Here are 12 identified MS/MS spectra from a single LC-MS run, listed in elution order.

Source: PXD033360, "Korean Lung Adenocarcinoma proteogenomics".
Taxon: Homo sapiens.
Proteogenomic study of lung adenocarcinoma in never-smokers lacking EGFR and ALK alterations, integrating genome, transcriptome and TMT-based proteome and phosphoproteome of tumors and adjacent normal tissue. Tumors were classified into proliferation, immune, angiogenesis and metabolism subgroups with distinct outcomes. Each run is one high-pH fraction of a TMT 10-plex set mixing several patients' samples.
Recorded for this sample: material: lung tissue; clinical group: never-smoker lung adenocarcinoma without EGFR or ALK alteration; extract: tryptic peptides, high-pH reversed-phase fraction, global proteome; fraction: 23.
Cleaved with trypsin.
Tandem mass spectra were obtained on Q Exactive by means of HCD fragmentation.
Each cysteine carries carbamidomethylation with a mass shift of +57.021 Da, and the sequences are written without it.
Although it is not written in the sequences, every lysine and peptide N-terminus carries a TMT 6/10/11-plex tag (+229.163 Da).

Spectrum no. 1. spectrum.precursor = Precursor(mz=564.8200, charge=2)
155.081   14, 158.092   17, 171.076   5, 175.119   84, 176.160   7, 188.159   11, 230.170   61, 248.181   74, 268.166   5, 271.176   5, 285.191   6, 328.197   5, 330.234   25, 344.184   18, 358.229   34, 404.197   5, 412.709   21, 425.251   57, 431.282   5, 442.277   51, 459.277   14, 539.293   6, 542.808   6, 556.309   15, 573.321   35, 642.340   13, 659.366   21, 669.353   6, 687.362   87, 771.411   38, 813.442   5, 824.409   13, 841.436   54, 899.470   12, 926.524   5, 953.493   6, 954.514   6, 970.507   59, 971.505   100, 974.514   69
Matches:
1) QTNNPGIR [firm, 99%]
Mods: only the fixed ones; Molecular formula: C44[13C]4H82N15[15N]O15; Theoretical neutral mass: 1127.6250 Da; Precursor error: +0.4 ppm; Explained intensity: 60%; Backbone bonds with an ion: 6 of 7; Protein match: Cyclic GMP-AMP phosphodiesterase SMPDL3A (SMPDL3A, Q92484); Stretches of unproven order: P5-G6
Peak annotations:
y1	175.119
y4	442.277
y7	771.411
b1	358.229
b2	459.277
b3	573.321
b4	687.362
b6	841.436
b7	954.514
y1-17	158.092
y2-17	271.176
y3-17	328.197
y4-17	425.251
y5-17	539.293
b4-18	669.353
b6-17	824.409
a1	330.234
a2	431.282
a4	659.366
a6	813.442
a7	926.524
int PG	155.081
int PGI	268.166
whole tag	230.170

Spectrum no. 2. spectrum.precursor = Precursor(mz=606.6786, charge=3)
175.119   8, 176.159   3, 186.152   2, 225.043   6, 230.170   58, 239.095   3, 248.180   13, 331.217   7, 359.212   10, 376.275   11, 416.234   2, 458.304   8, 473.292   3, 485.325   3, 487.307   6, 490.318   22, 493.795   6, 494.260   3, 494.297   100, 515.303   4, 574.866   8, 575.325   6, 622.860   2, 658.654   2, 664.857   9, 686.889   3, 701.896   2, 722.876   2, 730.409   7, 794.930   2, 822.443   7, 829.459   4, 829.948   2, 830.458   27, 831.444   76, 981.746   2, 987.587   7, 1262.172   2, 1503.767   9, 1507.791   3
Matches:
1) EGVKDPEDNK [firm, 99%]
Mods: only the fixed ones; Molecular formula: C70[13C]12H135N16[15N]3O26; Theoretical neutral mass: 1817.0139 Da; Precursor error: +0.0 ppm; Explained intensity: 70%; Backbone bonds with an ion: 6 of 9; Protein match: Intermembrane lipid transfer protein VPS13A (VPS13A, Q96RL7); Stretches of unproven order: K4-D5, P6-D8
Peak annotations:
y1	376.275
y2	490.318
y5	831.444
y8^2	701.896
y9^2	730.409
b1	359.212
b2	416.234
b3	515.303
b5	987.587
b5^2	494.297
b8^2	664.857
y2-17	473.292
a1	331.217
a3	487.307
whole tag	230.170

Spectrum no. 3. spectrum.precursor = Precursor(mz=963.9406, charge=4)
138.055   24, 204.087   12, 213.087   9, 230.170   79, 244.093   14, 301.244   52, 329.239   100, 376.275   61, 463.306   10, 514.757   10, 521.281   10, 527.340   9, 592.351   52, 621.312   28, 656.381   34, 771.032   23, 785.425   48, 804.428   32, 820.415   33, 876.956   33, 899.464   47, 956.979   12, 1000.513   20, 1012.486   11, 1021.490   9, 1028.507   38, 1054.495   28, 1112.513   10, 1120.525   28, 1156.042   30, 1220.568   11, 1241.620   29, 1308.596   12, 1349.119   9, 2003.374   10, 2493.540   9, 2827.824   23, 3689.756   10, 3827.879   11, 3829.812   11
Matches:
1) VPTEENEM(ox)SSEADM(ox)ECLNQRPPENPDTDK [firm, 99%]
Mods: oxidation on M8 and oxidation on M14; Molecular formula: C150[13C]8H252N40[15N]2O63S3; Theoretical neutral mass: 3851.7178 Da; Precursor error: +4.0 ppm; Explained intensity: 72%; Backbone bonds with an ion: 14 of 28; Protein match: Heat shock protein 105 kDa (HSPH1, Q92598); Stretches of unproven order: P2-T3, M8-M14, N18-R20, P21-N24, P25-D26, T27-D28
Peak annotations:
y1	376.275
y3	592.351
y5	804.428
y9	1241.620
y9^2	621.312
y12^2	820.415
y13^2	876.956
y14^2	956.979
y15^2	1021.490
b1	329.239
b3	527.340
b4	656.381
b5	785.425
b6	899.464
b7	1028.507
y15-18^2	1012.486
a1	301.244
a7	1000.513
int PD	213.087
int EN	244.093
whole tag	230.170

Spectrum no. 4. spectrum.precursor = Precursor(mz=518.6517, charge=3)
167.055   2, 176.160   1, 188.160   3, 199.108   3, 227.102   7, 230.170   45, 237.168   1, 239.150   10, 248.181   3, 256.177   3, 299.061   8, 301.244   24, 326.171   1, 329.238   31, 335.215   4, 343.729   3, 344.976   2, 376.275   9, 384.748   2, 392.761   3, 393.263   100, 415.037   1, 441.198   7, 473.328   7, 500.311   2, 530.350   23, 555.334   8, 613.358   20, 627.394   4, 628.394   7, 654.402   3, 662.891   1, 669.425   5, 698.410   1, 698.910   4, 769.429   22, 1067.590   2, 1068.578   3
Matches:
1) VPEVDVRGPK [firm, 99%]
Mods: only the fixed ones; Molecular formula: C64[13C]8H122N16[15N]2O19; Theoretical neutral mass: 1552.9343 Da; Precursor error: -0.6 ppm; Explained intensity: 85%; Backbone bonds with an ion: 8 of 9; Protein match: Neuroblast differentiation-associated protein AHNAK (AHNAK, Q09666); Stretches of unproven order: P2-E3
Peak annotations:
y1	376.275
y2	473.328
y2^2	237.168
y3	530.350
y4^2	343.729
y5^2	393.263
y7^2	500.311
y9^2	613.358
b1	329.238
b3	555.334
b4	654.402
b5	769.429
y4-17	669.425
y4-17^2	335.215
y5-17^2	384.748
a1	301.244
int PE-28	199.108
int PE	227.102
int VR	256.177
int PEV	326.171
int PEVD	441.198
whole tag	230.170

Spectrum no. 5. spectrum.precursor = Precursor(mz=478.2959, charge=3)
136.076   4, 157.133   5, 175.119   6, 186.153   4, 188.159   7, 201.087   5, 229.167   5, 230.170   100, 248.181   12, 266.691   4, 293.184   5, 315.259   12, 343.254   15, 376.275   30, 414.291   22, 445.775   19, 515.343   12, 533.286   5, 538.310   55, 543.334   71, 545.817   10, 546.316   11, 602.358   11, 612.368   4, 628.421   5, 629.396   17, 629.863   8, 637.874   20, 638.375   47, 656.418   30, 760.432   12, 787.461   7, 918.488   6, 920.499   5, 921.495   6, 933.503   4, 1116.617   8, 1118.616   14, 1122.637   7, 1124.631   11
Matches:
1) LAEIMNRK [firm, 99%]
Mods: only the fixed ones; Molecular formula: C57[13C]8H115N15[15N]2O16S; Theoretical neutral mass: 1431.8637 Da; Precursor error: +1.5 ppm; Explained intensity: 60%; Backbone bonds with an ion: 7 of 7; Stretches of unproven order: none
Peak annotations:
y1	376.275
y2^2	266.691
y5^2	445.775
y7^2	545.817
b1	343.254
b2	414.291
b3	543.334
b4	656.418
b5	787.461
y3-17	629.396
y4-17	760.432
a1	315.259
a3	515.343
a4	628.421
int AE	201.087
whole tag	230.170
y7^2 isotope	546.316

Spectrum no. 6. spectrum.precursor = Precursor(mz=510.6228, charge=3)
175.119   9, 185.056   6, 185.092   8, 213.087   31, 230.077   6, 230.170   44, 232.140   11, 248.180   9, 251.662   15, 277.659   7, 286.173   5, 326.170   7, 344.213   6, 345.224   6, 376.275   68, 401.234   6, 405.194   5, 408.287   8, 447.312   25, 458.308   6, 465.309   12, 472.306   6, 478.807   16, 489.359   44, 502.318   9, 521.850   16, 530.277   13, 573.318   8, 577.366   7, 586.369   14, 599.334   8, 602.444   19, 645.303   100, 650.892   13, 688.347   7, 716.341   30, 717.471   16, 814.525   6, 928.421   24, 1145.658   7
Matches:
1) NGEDAPDLLK [firm, 99%]
Mods: only the fixed ones; Molecular formula: C61[13C]8H114N14[15N]2O22; Theoretical neutral mass: 1528.8503 Da; Precursor error: -2.4 ppm; Explained intensity: 65%; Backbone bonds with an ion: 9 of 9; Protein match: Sodium-dependent phosphate transport protein 2B (SLC34A2, O95436); Stretches of unproven order: none
Peak annotations:
y1	376.275
y2	489.359
y3	602.444
y4	717.471
y5	814.525
b1	344.213
b2	401.234
b3	530.277
b4	645.303
b5	716.341
b7	928.421
a5	688.347
int PD-28	185.092
int PD	213.087
int PDL	326.170
whole tag	230.170

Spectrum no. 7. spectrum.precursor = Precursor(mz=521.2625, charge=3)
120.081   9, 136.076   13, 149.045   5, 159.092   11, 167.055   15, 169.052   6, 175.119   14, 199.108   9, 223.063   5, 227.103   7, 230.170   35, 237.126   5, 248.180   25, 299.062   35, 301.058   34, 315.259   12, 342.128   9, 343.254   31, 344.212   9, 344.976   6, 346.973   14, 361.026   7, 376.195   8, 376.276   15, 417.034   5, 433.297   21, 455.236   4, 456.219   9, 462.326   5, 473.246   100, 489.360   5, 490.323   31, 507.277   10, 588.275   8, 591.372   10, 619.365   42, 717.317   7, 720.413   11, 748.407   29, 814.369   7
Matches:
1) LFEEPEDPSNR [firm, 99%]
Mods: only the fixed ones; Molecular formula: C65[13C]4H105N16[15N]O24; Theoretical neutral mass: 1560.7623 Da; Precursor error: +2.2 ppm; Explained intensity: 63%; Backbone bonds with an ion: 9 of 10; Stretches of unproven order: S9-N10
Peak annotations:
y1	175.119
y3	376.195
y4	473.246
y4^2	237.126
y5	588.275
y6	717.317
y7	814.369
b1	343.254
b2	490.323
b3	619.365
b4	748.407
y4-18	455.236
y4-17	456.219
a1	315.259
a2	462.326
a3	591.372
a4	720.413
int EP-28	199.108
int EP	227.103
int PED	342.128
immonium F	120.081
whole tag	230.170

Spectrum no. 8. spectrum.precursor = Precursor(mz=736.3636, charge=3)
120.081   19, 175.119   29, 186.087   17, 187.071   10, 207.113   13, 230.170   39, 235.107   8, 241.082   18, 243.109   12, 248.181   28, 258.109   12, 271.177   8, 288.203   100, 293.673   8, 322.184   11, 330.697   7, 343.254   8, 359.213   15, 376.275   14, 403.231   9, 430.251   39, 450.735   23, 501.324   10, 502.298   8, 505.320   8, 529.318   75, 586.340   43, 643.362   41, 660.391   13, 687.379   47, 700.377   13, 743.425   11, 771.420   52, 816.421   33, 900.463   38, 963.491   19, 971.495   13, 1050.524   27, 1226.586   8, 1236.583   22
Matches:
1) EAVGGQEAGESFEGQVDLR [firm, 99%]
Mods: only the fixed ones; Molecular formula: C90[13C]4H148N25[15N]O35; Theoretical neutral mass: 2206.0705 Da; Precursor error: -0.7 ppm; Explained intensity: 84%; Backbone bonds with an ion: 16 of 18; Protein match: Apolipoprotein B receptor (APOBR, Q0VD83); Stretches of unproven order: G9-E10, G14-Q15
Peak annotations:
y1	175.119
y2	288.203
y3	403.231
y4	502.298
y6	687.379
y7	816.421
y8	963.491
y9	1050.524
y11	1236.583
b1	359.213
b2	430.251
b3	529.318
b4	586.340
b5	643.362
b6	771.420
b7	900.463
b8	971.495
y2-17	271.177
b11-18	1226.586
a3	501.324
a6	743.425
int GQ	186.087
int GE	187.071
int SF-28	207.113
int SF	235.107
int GGQ	243.109
int QE	258.109
immonium F	120.081
whole tag	230.170

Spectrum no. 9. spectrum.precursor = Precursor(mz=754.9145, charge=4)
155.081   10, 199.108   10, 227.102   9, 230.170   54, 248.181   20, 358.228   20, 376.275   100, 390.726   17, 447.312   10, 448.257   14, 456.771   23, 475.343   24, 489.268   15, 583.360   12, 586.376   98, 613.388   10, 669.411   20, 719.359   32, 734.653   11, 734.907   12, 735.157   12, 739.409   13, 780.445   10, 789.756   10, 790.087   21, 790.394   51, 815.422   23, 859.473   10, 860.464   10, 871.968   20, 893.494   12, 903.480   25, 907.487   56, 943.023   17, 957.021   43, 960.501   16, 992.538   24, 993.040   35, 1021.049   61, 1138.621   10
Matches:
1) QMTEAIGPSTIRDLAVAGPEM(ox)QVK [good, 90%]
Mods: oxidation on M21; Molecular formula: C124[13C]8H224N32[15N]2O41S2; Theoretical neutral mass: 3015.6139 Da; Precursor error: +5.0 ppm; Explained intensity: 73%; Backbone bonds with an ion: 14 of 23; Protein match: Major vault protein (MVP, Q14764); Stretches of unproven order: T3-E4, P8-D13, P19-Q22
Peak annotations:
y1	376.275
y2	475.343
b1	358.228
b2	489.268
b4	719.359
b5	790.394
b6	903.480
b7	960.501
b13^2	815.422
b14^2	871.968
b15^2	907.487
b16^2	957.021
b17^2	992.538
b18^2	1021.049
y3-17	586.376
int GP	155.081
int PE-28	199.108
int PE	227.102
whole tag	230.170
b17^2 isotope	993.040

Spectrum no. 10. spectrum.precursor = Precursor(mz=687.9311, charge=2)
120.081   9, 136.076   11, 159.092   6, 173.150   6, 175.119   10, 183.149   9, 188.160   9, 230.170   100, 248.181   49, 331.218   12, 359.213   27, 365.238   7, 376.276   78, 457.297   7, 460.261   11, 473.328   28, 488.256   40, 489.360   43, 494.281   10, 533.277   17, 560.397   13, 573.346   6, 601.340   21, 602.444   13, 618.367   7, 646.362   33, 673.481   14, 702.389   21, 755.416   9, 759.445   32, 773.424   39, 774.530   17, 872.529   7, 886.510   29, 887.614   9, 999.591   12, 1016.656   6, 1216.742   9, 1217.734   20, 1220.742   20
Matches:
1) EELTAILK [firm, 99%]
Mods: only the fixed ones; Molecular formula: C57[13C]8H113N11[15N]2O18; Theoretical neutral mass: 1373.8536 Da; Precursor error: -4.3 ppm; Explained intensity: 61%; Backbone bonds with an ion: 7 of 7; Protein match: Chromodomain-helicase-DNA-binding protein 2 (CHD2, O14647); Stretches of unproven order: none
Peak annotations:
y1	376.276
y2	489.360
y3	602.444
y4	673.481
y5	774.530
y6	887.614
y7	1016.656
b1	359.213
b2	488.256
b3	601.340
b4	702.389
b5	773.424
b6	886.510
b7	999.591
b5-18	755.416
a1	331.218
a2	460.261
a3	573.346
whole tag	230.170

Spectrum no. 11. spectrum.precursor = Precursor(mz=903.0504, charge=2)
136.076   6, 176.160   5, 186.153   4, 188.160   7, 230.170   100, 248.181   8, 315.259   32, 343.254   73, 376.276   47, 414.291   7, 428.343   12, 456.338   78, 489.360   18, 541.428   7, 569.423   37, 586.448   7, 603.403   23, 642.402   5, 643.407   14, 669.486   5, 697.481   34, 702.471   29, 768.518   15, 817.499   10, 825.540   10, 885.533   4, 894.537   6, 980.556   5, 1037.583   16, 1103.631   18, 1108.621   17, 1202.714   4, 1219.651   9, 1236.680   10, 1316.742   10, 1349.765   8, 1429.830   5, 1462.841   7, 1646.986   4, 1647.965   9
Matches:
1) LLIQAGYDVNIK [firm, 99%]
Mods: only the fixed ones; Molecular formula: C78[13C]8H143N17[15N]2O22; Theoretical neutral mass: 1804.0864 Da; Precursor error: -0.1 ppm; Explained intensity: 89%; Backbone bonds with an ion: 11 of 11; Protein match: Protein phosphatase 1 regulatory subunit 12A (PPP1R12A, O14974); Stretches of unproven order: none
Peak annotations:
y1	376.276
y2	489.360
y3	603.403
y4	702.471
y5	817.499
y6	980.556
y7	1037.583
y8	1108.621
y9	1236.680
y10	1349.765
y11	1462.841
b1	343.254
b2	456.338
b3	569.423
b4	697.481
b5	768.518
b6	825.540
b8	1103.631
b10	1316.742
b11	1429.830
y9-17	1219.651
a1	315.259
a2	428.343
a3	541.428
a4	669.486
parent-17^2	894.537
immonium Y	136.076
whole tag	230.170

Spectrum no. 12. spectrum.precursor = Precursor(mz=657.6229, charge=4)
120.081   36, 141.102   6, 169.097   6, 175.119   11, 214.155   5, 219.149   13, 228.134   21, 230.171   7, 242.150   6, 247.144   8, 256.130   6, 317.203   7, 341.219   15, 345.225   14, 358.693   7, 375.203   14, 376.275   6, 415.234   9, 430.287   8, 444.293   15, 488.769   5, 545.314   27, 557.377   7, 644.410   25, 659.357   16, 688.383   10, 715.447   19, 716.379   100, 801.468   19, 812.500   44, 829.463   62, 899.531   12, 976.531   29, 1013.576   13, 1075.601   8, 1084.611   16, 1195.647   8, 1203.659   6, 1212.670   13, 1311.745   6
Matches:
1) SIDNGIFVQLVQANSPASLVGLR [firm, 99%]
Mods: only the fixed ones; Molecular formula: C114[13C]4H196N31[15N]O35; Theoretical neutral mass: 2626.4645 Da; Precursor error: -0.8 ppm; Explained intensity: 96%; Backbone bonds with an ion: 21 of 22; Protein match: Syntenin-1 (SDCBP, O00560); Stretches of unproven order: G21-L22
Peak annotations:
y1	175.119
y3	345.225
y4	444.293
y5	557.377
y6	644.410
y7	715.447
y8	812.500
y9	899.531
y10	1013.576
y11	1084.611
y12	1212.670
y13	1311.745
b1	317.203
b2	430.287
b3	545.314
b4	659.357
b5	716.379
b6	829.463
b7	976.531
b8	1075.601
b9	1203.659
y12-17	1195.647
a5	688.383
a6	801.468
int PA-28	141.102
int PA	169.097
int QL-28	214.155
int FV-28	219.149
int VQ	228.134
int QL	242.150
int FV	247.144
int SPA	256.130
int VQL	341.219
int FVQ	375.203
immonium F	120.081
whole tag	230.171